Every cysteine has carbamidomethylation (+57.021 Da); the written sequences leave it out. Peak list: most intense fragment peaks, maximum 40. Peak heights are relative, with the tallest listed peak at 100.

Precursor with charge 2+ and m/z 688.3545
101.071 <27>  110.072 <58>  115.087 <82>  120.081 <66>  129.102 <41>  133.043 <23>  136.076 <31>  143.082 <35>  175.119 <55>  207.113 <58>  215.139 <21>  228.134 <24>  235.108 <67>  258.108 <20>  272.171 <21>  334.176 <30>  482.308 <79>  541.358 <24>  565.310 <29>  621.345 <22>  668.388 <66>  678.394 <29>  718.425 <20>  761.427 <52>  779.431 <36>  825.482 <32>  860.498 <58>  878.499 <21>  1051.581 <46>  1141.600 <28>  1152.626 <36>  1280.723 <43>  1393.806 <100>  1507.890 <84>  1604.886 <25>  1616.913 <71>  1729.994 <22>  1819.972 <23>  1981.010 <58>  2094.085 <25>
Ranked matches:
  FSSGDTLWPLPR, probability 90%
Modified residues: none | Elemental formula: C64H94N16O18 | Monoisotopic mass: 1374.6932 Da | Precursor mass error: +0.9 ppm | Matched intensity: 26% | Backbone bonds with an ion: 5 of 11 | Precursor neutral mass: 1374.694 Da | Order taken from the database: F1-S2, S3-L7, P9-L10
Annotation:
  120.081 Imm-F
  175.119 y1+
  207.113 a2+
  235.108 b2+
  272.171 y2+
  482.308 y4+
  668.388 y5+
  1141.600 y10+

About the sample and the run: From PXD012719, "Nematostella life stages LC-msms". organism=Nematostella vectensis. Digestion protease: trypsin. Acquisition was done on Q Exactive. Where isotope peaks gave a fragment's charge, it was converted to its singly charged m/z.